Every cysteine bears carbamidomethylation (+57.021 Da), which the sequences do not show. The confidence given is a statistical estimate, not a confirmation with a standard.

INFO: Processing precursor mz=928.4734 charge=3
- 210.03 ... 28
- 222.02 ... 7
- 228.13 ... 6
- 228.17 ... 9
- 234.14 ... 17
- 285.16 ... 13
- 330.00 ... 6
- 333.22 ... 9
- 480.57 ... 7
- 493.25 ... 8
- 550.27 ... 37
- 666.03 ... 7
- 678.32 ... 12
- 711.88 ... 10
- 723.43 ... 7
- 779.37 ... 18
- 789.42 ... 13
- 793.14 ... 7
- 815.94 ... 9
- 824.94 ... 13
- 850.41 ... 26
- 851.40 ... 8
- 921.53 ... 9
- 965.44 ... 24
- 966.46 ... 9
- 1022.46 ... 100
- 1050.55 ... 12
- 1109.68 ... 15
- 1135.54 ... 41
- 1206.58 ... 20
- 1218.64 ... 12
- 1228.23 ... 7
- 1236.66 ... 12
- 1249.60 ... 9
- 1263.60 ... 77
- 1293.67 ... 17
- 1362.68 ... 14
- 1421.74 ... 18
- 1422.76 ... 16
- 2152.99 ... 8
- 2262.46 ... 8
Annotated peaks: 228.13 -> internal QV | 228.17 -> b2 | 234.14 -> y2 | 285.16 -> internal VGQ | 333.22 -> y3 | 493.25 -> y4 | 550.27 -> y5 | 678.32 -> y6 | 779.37 -> y7 | 789.42 -> b16++ | 815.94 -> b17-H2O++ | 824.94 -> b17++ | 850.41 -> y8 | 965.44 -> y9 | 1022.46 -> y10 | 1050.55 -> b10 | 1135.54 -> y11 | 1206.58 -> y12 | 1218.64 -> b12-H2O | 1236.66 -> b12 | 1263.60 -> y13 | 1293.67 -> b13 | 1362.68 -> y14 | 1421.74 -> b14
Match: VKLAAEHTAESVGQVGALGDATQGCVSK, probability 99%
Formula: C116H195N35O42S; Calculated monoisotopic mass: 2782.3920 Da; Error: +2.3 ppm; Explained intensity: 76%; Bond coverage: 17 of 27; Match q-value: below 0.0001; Species: Leishmania tarentolae; Observed mass: 2782.398 Da

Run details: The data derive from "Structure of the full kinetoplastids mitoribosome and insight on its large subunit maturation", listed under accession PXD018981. Organisms in this study: Leishmania tarentolae and Trypanosoma cruzi cruzi. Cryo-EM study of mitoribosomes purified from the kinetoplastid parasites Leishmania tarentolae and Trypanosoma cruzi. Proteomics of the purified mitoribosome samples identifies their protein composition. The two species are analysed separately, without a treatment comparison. Protease used: trypsin. The mass spectrometer used was Q Exactive, with HCD as the fragmentation method.